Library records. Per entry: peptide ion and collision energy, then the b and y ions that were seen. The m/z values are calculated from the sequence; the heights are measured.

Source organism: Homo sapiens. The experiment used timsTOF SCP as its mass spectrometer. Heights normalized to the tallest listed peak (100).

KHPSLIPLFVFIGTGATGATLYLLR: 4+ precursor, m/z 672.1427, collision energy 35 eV
* [1078.625, 99] y10
* [1033.619, 44] b9
* [906.541, 46] y8
* [886.551, 55] b8
* [849.519, 24] y7
* [804.469, 57] b15^2+
* [778.482, 34] y6
* [775.958, 93] b14^2+
* [677.434, 27] y5
* [676.414, 52] b6
* [647.362, 39] y13^2+
* [564.350, 88] y4
* [563.330, 39] b5
* [517.313, 100] b9^2+

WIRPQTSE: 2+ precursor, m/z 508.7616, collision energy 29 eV
* [869.463, 55] b7
* [830.437, 49] y7
* [782.431, 61] b6
* [717.353, 76] y6
* [681.383, 85] b5
* [561.251, 100] y5
* [456.272, 41] b3

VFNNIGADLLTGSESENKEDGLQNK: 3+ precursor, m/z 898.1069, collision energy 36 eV
* [1223.588, 22] y23^2+
* [1174.570, 31] y10
* [1166.567, 32] y22^2+
* [1152.553, 24] b22^2+
* [1109.545, 34] y21^2+
* [1053.003, 41] y20^2+
* [1024.493, 26] y19^2+
* [988.974, 23] y18^2+
* [874.919, 54] y16^2+
* [818.376, 27] y15^2+
* [803.389, 9] y7
* [767.853, 37] y14^2+
* [716.373, 22] b7
* [674.347, 16] y6
* [645.336, 34] b6
* [588.314, 100] b5
* [559.320, 27] y5
* [475.230, 23] b4
* [466.246, 41] y8^2+
* [361.187, 42] b3

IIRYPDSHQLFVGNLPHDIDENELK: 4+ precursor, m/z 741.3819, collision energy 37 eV
* [1209.575, 31] y10
* [1166.098, 41] b20^2+
* [1112.522, 29] y9
* [991.005, 32] y17^2+
* [982.510, 38] b8
* [975.463, 21] y8
* [926.976, 36] y16^2+
* [925.999, 30] b16^2+
* [877.473, 44] b15^2+
* [870.434, 67] y15^2+
* [860.436, 27] y7
* [845.452, 26] b7
* [820.931, 31] b14^2+
* [796.899, 41] y14^2+
* [763.909, 44] b13^2+
* [758.420, 36] b6
* [747.365, 43] y13^2+
* [747.352, 23] y6
* [735.399, 31] b12^2+
* [685.864, 61] b11^2+
* [632.325, 36] y5
* [612.330, 100] b10^2+
* [605.291, 76] y10^2+
* [556.765, 30] y9^2+
* [555.788, 80] b9^2+
* [546.340, 12] b4
* [503.282, 28] y4
* [491.759, 39] b8^2+
* [389.239, 31] y3
* [383.277, 33] b3
* [260.197, 50] y2

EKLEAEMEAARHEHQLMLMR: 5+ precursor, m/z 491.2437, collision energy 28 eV
* [876.926, 72] y14^2+
* [831.392, 31] b7
* [831.389, 56] b14^2+
* [811.406, 57] y13^2+
* [791.427, 82] y6
* [746.885, 49] y12^2+
* [700.351, 41] b6
* [663.368, 73] y5
* [597.797, 36] y9^2+
* [550.284, 64] y4
* [529.268, 62] y8^2+
* [500.271, 73] b4
* [464.746, 100] y7^2+
* [419.243, 44] y3
* [371.229, 27] b3
* [306.159, 56] y2

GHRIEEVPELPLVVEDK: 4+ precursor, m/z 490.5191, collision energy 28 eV
* [1047.522, 30] b9
* [821.426, 39] b7
* [799.456, 53] y7
* [722.358, 29] b6
* [702.403, 48] y6
* [589.319, 59] y5
* [580.807, 61] b10^2+
* [524.265, 68] b9^2+
* [490.251, 62] y4
* [459.743, 77] b8^2+
* [411.217, 100] b7^2+
* [400.232, 79] y7^2+
* [391.182, 26] y3
* [361.683, 99] b6^2+
* [351.189, 56] b3